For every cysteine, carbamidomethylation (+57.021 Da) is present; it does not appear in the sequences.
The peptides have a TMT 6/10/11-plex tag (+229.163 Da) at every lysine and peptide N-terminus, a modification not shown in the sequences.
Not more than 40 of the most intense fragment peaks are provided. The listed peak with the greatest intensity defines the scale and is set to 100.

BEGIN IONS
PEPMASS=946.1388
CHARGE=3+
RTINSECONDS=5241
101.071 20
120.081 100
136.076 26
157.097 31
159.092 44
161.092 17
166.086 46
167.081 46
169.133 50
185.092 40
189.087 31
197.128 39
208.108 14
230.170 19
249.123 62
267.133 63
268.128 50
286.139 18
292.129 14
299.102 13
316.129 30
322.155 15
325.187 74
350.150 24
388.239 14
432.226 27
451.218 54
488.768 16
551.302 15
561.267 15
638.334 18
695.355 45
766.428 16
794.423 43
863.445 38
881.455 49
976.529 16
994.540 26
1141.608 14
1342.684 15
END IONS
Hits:
- ASYSGVSLFSNPVQYWEIQPSTF (confident, 99%)
PTMs: only the fixed ones; Chemical formula: C130[13C]4H191N28[15N]O39; Calculated monoisotopic mass: 2835.3959 Da; Precursor mass error: -0.5 ppm; Backbone bonds with an ion: 12 of 22; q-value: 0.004; Source protein: Decorin (DCN, P07585); Protein's organism: Homo sapiens; Precursor neutral mass: 2835.395 Da
Peaks accounted for: immonium Q (101.071), immonium F (120.081), immonium Y (136.076), int GV (157.097), immonium W (159.092), int ST-CO (161.092), y1 (166.086), int PS-H2O (167.081), int PV-CO (169.133), int PS (185.092), int ST (189.087), int PV (197.128), intact tag (230.170), y2-H2O (249.123), y2 (267.133), int PST-H2O (268.128), int PST (286.139), int QY (292.129), int WE (316.129), int YW-CO (322.155), int PVQ (325.187), int YW (350.150), b2 (388.239), y4 (451.218), b3 (551.302), y5-H2O (561.267), b4 (638.334), b5 (695.355), a6 (766.428), b6 (794.423), b7-H2O (863.445), b7 (881.455), b8-H2O (976.529), b8 (994.540), b9 (1141.608), b11 (1342.684)

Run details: This one is from Homo sapiens. Protein cleavage by trypsin. The mass spectrometer used was Q Exactive, with HCD as the fragmentation method.